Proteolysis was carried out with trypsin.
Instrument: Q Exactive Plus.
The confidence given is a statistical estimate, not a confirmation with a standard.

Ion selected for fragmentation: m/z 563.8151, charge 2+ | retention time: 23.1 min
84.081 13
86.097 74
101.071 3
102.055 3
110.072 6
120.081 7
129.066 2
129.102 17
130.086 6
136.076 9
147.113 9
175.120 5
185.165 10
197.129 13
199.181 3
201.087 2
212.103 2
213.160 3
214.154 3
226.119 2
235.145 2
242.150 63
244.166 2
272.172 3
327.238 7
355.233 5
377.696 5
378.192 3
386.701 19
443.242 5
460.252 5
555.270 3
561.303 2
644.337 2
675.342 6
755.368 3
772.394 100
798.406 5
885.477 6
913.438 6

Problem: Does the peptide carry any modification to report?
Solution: Nope.

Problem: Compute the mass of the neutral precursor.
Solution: 1125.616 Da, from (m/z − 1.00728) × 2.

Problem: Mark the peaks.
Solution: 772.394 (y_7) | 86.097 (imm L/I) | 242.150 (b_3) | 386.701 (y_7++) | 327.238 (a_4) | 675.342 (y_6) | 885.477 (y_8) | 377.696 (y_7-H2O++) | 175.120 (y_1) | 355.233 (b_4) | 460.252 (y_4) | 443.242 (y_8++) | 378.192 (y_7-NH3++) | 101.071 (a_2) | 755.368 (y_7-NH3) | 214.154 (a_3) | 129.066 (b_2) | 561.303 (y_5) | 212.103 (int(PN))

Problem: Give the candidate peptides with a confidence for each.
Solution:
1. GALLPNTPTSR	99%